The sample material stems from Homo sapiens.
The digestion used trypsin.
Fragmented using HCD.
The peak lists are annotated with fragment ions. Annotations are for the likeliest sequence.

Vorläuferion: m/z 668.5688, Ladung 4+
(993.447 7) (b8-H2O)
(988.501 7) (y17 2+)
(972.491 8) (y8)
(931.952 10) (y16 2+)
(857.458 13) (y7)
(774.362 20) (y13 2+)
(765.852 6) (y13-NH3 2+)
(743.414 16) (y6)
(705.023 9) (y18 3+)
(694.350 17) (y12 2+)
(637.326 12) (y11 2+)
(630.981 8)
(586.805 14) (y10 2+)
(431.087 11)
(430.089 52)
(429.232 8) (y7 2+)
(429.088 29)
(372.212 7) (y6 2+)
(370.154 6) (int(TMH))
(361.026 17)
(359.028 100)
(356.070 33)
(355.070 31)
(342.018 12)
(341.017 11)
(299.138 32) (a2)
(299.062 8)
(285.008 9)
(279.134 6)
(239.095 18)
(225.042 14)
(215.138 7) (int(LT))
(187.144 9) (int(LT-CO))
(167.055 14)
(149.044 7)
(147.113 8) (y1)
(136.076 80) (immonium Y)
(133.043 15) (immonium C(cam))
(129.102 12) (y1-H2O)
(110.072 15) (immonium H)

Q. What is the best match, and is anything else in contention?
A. YYTMHLTTLC(+57.02)NTSLDNPTQRNK, 0.99

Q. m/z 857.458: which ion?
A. At m/z 857.458: y7, corresponding to the last 7 residues (NPTQRNK), charge 1+.

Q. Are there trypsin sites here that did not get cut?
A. The chain stayed uncut after R20, which makes 1.

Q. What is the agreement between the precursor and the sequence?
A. Using the theoretical m/z of 668.5705, one obtains an error of -2.6 ppm.